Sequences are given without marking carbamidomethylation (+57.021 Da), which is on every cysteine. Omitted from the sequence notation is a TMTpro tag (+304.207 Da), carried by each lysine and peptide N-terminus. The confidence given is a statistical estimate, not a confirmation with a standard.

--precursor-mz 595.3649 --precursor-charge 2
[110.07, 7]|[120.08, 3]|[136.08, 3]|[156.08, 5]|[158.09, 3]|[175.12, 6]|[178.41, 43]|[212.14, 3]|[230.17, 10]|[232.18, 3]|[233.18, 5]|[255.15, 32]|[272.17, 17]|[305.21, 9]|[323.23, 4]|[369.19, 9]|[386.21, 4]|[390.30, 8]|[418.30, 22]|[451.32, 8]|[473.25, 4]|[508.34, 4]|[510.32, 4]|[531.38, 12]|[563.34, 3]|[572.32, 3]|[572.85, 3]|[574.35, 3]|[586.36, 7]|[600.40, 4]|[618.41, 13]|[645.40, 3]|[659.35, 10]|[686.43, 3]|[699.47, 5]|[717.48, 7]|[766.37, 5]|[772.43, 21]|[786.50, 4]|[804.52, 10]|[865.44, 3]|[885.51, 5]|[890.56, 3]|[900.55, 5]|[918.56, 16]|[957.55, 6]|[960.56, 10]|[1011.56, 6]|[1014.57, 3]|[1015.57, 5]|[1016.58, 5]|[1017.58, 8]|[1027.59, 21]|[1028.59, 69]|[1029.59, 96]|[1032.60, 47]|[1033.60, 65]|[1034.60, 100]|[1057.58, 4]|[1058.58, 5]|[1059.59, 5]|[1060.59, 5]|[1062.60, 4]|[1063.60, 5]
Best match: LTVVSNPR (medium, 70%)
Fragment assignments: 175.12 y1, 272.17 y2, 386.21 y3, 473.25 y4, 572.32 y5, 772.43 y7, 418.30 b1, 618.41 b3, 717.48 b4, 804.52 b5, 918.56 b6, 158.09 y1-NH3, 255.15 y2-NH3, 369.19 y3-NH3, 600.40 b3-H2O, 699.47 b4-H2O, 786.50 b5-H2O, 900.55 b6-H2O, 390.30 a1, 890.56 a6, 586.36 parent-H2O++, 305.21 intact tag

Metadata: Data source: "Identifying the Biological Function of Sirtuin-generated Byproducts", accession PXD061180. Species: Homo sapiens. Recorded for this sample: strain: HCT116; material: cell lysate; extract: soluble fraction after 48-58 °C heat gradient; multiplexed treatments: water control, O-acetyl-ADP-ribose, ADP-ribose, nicotinamide, NAD, AMP (1 mM each). Cleavage enzyme: trypsin. Data were collected with HCD fragmentation on Orbitrap Fusion Lumos.